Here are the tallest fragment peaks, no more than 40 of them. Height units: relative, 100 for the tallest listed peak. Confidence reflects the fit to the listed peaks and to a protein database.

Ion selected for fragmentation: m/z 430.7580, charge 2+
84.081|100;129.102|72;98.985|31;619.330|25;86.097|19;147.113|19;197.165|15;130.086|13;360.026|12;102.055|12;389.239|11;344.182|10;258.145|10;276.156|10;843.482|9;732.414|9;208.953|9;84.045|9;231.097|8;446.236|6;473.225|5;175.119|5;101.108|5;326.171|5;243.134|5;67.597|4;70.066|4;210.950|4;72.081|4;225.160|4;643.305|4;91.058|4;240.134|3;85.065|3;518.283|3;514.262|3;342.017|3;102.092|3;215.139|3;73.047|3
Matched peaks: 147.11 [y1], 276.16 [y2], 389.24 [y3], 518.28 [y4], 619.33 [y5], 732.41 [y6], 129.10 [y1-18], 130.09 [y1-17], 258.15 [y2-18], 225.16 [b2-17], 101.11 [a1], 326.17 [int. ITE-18], 344.18 [int. ITE], 473.23 [int. TELE], 84.05 [Imm-E-18], 84.08 [Imm-K-17], 86.10 [Imm-L/I], 102.06 [Imm-E]
Top hit: KITELEK
Confidence: confident, 99%
Monoisotopic mass: 859.5015 Da
Intensity explained: 70%
Cleavages seen: 6 of 6
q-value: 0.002
Precursor neutral mass: 859.501 Da

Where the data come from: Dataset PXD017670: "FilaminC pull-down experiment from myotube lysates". Species listed for the study: Homo sapiens and Mus musculus. Pull-down study testing whether FILIP1 and other myotube proteins bind differently to two filamin C (FLNc) fragments. His-tagged FLNc domains 1-3 and domains 18-21 on Ni-NTA beads were used as bait in lysates of differentiated mouse C2 myotubes, with empty beads as control; one gel band per lane was analysed. Sample details: strain: C2 myotubes; material: myotube lysate pull-down eluate (gel band). enzyme=trypsin. Recorded on Q Exactive. Peaks come from MaxQuant's processed lists, in which most multiply charged fragments are given as 1+.